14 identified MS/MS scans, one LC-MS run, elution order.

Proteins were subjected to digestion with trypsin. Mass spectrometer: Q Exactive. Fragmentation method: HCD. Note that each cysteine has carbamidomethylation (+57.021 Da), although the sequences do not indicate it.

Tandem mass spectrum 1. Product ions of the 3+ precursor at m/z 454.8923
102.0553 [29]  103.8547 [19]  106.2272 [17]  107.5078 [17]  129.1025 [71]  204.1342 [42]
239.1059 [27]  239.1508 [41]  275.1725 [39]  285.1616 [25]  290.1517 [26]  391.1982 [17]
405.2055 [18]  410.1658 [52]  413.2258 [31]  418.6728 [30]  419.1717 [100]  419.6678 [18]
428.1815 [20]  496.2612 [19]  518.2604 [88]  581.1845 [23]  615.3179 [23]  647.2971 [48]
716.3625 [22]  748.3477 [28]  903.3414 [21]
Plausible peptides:
  RQQTTTEGGEAGK, 99%
Calculated mass: 1361.6535 Da
Explained peaks: 102.0553 Imm-E; 129.1025 y1-H2O; 204.1342 y2; 275.1725 y3; 285.1616 b2; 413.2258 b3; 496.2612 b4-H2O; 518.2604 y6; 615.3179 b5; 647.2971 y7; 716.3625 b6; 748.3477 y8

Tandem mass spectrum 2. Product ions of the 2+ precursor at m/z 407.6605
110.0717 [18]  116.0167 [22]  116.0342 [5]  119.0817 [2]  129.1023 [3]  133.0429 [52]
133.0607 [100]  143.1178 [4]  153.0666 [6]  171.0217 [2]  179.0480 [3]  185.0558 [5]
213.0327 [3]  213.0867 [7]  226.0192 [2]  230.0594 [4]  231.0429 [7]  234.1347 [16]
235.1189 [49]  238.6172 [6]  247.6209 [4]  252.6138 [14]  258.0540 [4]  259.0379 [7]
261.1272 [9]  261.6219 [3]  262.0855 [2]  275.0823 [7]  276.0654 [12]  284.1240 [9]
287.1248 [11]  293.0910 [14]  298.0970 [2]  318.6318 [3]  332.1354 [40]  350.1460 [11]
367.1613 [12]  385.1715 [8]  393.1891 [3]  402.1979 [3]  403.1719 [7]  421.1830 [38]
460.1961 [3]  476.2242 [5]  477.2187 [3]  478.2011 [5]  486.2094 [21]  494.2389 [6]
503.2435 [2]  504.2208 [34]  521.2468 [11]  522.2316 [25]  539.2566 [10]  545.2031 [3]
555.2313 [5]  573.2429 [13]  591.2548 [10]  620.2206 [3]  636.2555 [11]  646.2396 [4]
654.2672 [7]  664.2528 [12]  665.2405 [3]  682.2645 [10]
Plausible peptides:
  HPDATCN, 95%
Calculated mass: 813.3076 Da
Explained peaks: 110.0717 Imm-H; 116.0342 y1-NH3; 133.0429 Imm-C(cam); 133.0607 y1; 213.0867 int PD; 235.1189 b2; 252.6138 b5-H2O++; 261.6219 b5++; 262.0855 int TC; 275.0823 y2-H2O; 276.0654 y2-NH3; 284.1240 int PDA; 293.0910 y2; 332.1354 b3-H2O; 350.1460 b3; 385.1715 int PDAT; 393.1891 a4; 403.1719 b4-H2O; 421.1830 b4; 494.2389 a5; 504.2208 b5-H2O; 522.2316 b5; 545.2031 int PDATC; 654.2672 a6; 664.2528 b6-H2O; 682.2645 b6

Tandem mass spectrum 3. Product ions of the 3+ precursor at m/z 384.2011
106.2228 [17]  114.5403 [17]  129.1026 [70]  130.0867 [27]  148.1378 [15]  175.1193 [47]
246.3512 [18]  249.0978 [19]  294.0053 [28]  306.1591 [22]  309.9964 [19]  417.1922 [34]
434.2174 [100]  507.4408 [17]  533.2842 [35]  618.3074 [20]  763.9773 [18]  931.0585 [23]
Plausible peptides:
  KTETSAVQMR, 90%
Calculated mass: 1149.5812 Da
Explained peaks: 175.1193 y1; 306.1591 y2; 417.1922 y3-NH3; 434.2174 y3; 533.2842 y4; 618.3074 b6

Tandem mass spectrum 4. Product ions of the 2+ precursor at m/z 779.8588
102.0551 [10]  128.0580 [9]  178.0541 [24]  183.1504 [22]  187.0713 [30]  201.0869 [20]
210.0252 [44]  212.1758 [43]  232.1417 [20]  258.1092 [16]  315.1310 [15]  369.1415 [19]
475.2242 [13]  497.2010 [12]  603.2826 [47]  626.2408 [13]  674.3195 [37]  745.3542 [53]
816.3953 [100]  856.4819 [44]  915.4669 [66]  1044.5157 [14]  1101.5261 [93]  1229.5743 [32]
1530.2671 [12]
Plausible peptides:
  EAEGAGEVAAAGAGGEGR, 99%
Calculated mass: 1557.7019 Da
Explained peaks: 102.0551 a1; 187.0713 int EG; 201.0869 b2; 232.1417 y2; 258.1092 int AEG; 315.1310 int EGAG; 369.1415 b4-H2O; 475.2242 y5; 497.2010 b6-H2O; 603.2826 y7; 626.2408 b7-H2O; 674.3195 y8; 745.3542 y9; 816.3953 y10; 915.4669 y11; 1044.5157 y12; 1101.5261 y13; 1229.5743 y15

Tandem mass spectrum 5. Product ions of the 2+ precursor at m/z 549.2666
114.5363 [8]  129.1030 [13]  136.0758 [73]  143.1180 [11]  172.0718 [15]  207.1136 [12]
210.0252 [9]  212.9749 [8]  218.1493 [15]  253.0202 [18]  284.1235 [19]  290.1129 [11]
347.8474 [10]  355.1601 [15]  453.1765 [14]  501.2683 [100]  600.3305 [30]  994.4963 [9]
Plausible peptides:
  GNYYVPGEAK, 90%
Calculated mass: 1096.5189 Da
Explained peaks: 129.1030 y1-H2O; 136.0758 Imm-Y; 172.0718 b2; 218.1493 y2; 284.1235 int PGE; 355.1601 int PGEA; 501.2683 y5; 600.3305 y6

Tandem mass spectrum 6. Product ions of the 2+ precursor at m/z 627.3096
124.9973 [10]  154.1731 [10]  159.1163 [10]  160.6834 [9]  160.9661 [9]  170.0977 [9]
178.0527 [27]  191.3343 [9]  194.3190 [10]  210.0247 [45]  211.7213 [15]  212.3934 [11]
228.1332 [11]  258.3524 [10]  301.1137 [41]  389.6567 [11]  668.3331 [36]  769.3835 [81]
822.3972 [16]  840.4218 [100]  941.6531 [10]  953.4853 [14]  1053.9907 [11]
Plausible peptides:
  ADNLATGSVSYR, 90%
Calculated mass: 1252.6048 Da
Explained peaks: 228.1332 int NL; 301.1137 b3; 668.3331 y6; 769.3835 y7; 822.3972 y8-H2O; 840.4218 y8

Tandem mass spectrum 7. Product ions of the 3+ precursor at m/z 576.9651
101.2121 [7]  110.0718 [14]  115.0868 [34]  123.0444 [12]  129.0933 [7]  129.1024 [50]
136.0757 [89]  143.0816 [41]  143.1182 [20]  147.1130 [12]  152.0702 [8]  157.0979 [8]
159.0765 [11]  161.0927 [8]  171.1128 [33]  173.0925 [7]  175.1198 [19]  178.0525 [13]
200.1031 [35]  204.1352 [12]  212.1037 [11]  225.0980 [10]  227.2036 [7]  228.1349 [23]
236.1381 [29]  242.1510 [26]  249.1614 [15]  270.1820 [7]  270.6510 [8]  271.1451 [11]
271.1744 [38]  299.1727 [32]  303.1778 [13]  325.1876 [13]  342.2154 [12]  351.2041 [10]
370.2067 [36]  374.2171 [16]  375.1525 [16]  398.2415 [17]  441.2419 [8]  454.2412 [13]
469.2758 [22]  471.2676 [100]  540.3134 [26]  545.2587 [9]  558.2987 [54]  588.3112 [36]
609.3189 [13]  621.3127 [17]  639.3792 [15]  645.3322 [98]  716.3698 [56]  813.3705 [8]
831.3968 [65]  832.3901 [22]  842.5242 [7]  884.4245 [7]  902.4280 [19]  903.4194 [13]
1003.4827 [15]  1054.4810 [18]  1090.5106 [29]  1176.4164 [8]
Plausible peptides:
  AAGVAVAVSTADASSPAGAR, 99%
Calculated mass: 1727.8802 Da
Explained peaks: 115.0868 a2; 129.1024 int GV-CO; 143.0816 b2; 143.1182 int VA-CO; 157.0979 int GV; 159.0765 int AS; 171.1128 int VA; 173.0925 int TA; 175.1198 y1; 200.1031 b3; 228.1349 int AGV; 236.1381 y5++; 242.1510 int AVA; 270.1820 int VAV; 270.6510 y6-H2O++; 271.1451 y6-NH3++; 271.1744 a4; 299.1727 b4; 303.1778 y3; 342.2154 a5; 370.2067 b5; 374.2171 y4; 375.1525 int STAD; 454.2412 y5-NH3; 469.2758 b6; 471.2676 y5; 540.3134 b7; 558.2987 y6; 639.3792 b8; 645.3322 y7; 716.3698 y8; 831.3968 y9; 884.4245 y10-H2O; 902.4280 y10; 1003.4827 y11; 1090.5106 y12

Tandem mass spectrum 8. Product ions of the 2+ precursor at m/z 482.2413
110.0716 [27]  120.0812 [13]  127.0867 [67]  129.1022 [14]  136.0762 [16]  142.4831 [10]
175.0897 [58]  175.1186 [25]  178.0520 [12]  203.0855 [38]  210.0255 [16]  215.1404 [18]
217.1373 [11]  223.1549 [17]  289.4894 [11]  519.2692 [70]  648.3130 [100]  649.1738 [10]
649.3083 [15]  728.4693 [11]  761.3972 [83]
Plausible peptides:
  AMLEACLR, 99%
Calculated mass: 962.4678 Da
Explained peaks: 175.0897 a2; 175.1186 y1; 203.0855 b2; 519.2692 y4; 648.3130 y5; 761.3972 y6

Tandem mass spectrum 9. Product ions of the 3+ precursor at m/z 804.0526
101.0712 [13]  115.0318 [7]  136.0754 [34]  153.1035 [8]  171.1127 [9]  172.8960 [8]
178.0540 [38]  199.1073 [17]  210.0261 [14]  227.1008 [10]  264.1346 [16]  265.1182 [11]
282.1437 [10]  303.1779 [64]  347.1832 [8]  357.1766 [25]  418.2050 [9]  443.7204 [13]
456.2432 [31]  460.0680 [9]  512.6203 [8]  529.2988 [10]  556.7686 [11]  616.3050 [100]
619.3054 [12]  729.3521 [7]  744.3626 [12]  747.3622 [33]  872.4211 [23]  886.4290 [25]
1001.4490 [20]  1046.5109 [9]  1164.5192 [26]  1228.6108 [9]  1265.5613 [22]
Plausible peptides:
  PTSAVYQPTTVTYEQQPTDQR, 99%
Calculated mass: 2409.1448 Da
Explained peaks: 101.0712 Imm-Q; 136.0754 Imm-Y; 171.1127 a2; 199.1073 b2; 265.1182 int TY; 303.1779 y2; 357.1766 b4; 418.2050 y3; 456.2432 b5; 616.3050 y5; 619.3054 b6; 729.3521 b7-H2O; 744.3626 y6; 747.3622 b7; 872.4211 y7; 1001.4490 y8; 1046.5109 b10; 1164.5192 y9; 1228.6108 b12-H2O; 1265.5613 y10

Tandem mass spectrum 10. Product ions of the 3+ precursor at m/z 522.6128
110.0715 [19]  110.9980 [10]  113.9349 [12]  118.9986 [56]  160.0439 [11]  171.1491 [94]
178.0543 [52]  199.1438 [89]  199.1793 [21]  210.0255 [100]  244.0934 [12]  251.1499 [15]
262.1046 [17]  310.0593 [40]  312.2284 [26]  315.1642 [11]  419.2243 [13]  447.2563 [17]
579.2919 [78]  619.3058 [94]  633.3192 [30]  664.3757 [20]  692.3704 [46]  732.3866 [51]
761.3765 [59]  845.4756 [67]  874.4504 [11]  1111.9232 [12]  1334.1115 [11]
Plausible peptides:
  HLEAAGILGADVSNAK, 90%
Calculated mass: 1564.8209 Da
Explained peaks: 110.0715 Imm-H; 244.0934 int GAD; 251.1499 b2; 315.1642 y3-NH3; 419.2243 y4; 579.2919 b6; 633.3192 y6; 664.3757 a7; 692.3704 b7; 761.3765 y8
Looks chimeric with: VVLIGDSGVGK, 2+, precursor 522.31. Ions: 199.1438 b2; 312.2284 b3; 447.2563 y5; 619.3058 y7; 732.3866 y8; 845.4756 y9

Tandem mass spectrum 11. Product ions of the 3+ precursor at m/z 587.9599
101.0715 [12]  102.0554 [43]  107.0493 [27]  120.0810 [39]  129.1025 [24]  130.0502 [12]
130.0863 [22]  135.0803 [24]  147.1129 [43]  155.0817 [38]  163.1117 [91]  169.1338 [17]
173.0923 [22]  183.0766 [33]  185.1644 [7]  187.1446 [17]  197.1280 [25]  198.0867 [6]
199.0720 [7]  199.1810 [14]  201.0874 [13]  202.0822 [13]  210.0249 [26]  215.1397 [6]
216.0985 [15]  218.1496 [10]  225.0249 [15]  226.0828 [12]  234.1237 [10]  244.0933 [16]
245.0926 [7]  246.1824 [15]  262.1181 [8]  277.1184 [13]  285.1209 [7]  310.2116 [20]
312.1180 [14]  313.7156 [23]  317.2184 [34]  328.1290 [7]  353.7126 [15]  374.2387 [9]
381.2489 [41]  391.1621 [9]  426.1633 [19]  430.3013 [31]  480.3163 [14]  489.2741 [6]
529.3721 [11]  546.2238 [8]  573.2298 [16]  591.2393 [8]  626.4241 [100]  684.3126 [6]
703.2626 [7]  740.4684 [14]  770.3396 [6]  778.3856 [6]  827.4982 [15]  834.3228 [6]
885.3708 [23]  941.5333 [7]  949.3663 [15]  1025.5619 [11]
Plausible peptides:
  EAENFETNSNPVIAVK, 99%
Calculated mass: 1760.8581 Da
Explained peaks: 102.0554 a1; 120.0810 Imm-F; 129.1025 y1-H2O; 130.0863 y1-NH3; 147.1129 y1; 169.1338 int PV-CO; 173.0923 a2; 183.0766 b2-H2O; 197.1280 int PV; 198.0867 int TN-H2O; 201.0874 b2; 202.0822 int NS; 216.0985 int TN; 226.0828 int EN-H2O; 234.1237 int NF-CO; 244.0933 int EN; 246.1824 y2; 262.1181 int NF; 277.1184 int FE; 310.2116 int PVI; 312.1180 b3-H2O; 313.7156 y6++; 317.2184 y3; 381.2489 int PVIA; 391.1621 int ENF; 426.1633 b4-H2O; 430.3013 y4; 480.3163 int PVIAV; 529.3721 y5; 573.2298 b5-H2O; 591.2393 b5; 626.4241 y6; 703.2626 b6-NH3; 740.4684 y7; 827.4982 y8; 941.5333 y9; 1025.5619 y10-NH3

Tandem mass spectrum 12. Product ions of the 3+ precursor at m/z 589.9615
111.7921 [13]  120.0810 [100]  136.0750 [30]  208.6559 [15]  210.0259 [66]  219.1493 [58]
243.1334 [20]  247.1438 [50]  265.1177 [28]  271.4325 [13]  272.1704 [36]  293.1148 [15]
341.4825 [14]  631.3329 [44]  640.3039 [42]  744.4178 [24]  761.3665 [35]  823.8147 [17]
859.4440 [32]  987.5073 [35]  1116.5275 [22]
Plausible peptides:
  VFLEYEQDLCAKPR, 99%
Calculated mass: 1766.8662 Da
Explained peaks: 120.0810 Imm-F; 136.0750 Imm-Y; 219.1493 a2; 243.1334 int LE; 247.1438 b2; 265.1177 int EY-CO; 272.1704 y2; 293.1148 int EY; 631.3329 y5; 640.3039 y10++; 744.4178 y6; 761.3665 y12++; 859.4440 y7; 987.5073 y8; 1116.5275 y9

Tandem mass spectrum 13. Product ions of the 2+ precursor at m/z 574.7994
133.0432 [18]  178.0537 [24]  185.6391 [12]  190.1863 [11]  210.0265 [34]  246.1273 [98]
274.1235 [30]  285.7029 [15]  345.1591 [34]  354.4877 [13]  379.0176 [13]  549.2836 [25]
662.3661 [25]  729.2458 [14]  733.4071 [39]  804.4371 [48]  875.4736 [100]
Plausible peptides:
  CLAAALTCLR, 99%
Calculated mass: 1147.5842 Da
Explained peaks: 133.0432 a1; 246.1273 a2; 274.1235 b2; 345.1591 b3; 549.2836 y4; 662.3661 y5; 733.4071 y6; 804.4371 y7; 875.4736 y8

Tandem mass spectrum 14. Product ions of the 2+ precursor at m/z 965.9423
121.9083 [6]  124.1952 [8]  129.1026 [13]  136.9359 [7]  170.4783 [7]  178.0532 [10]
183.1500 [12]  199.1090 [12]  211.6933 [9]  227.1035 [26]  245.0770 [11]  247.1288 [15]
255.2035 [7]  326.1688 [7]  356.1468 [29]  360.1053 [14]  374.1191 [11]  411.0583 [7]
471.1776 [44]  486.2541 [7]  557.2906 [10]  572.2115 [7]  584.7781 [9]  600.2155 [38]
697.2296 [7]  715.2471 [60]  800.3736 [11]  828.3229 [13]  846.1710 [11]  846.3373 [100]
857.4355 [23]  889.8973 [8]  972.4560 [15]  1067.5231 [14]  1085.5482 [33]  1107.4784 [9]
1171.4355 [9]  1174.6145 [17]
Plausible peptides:
  DLKEAQDTALPEEDEDL, 90%
Calculated mass: 1929.8691 Da
Explained peaks: 247.1288 y2; 356.1468 int PEE; 360.1053 int DED; 374.1191 int EED; 486.2541 b4; 557.2906 b5; 600.2155 int PEEDE; 800.3736 b7; 828.3229 y7-H2O; 846.3373 y7; 972.4560 b9; 1067.5231 b10-H2O; 1085.5482 b10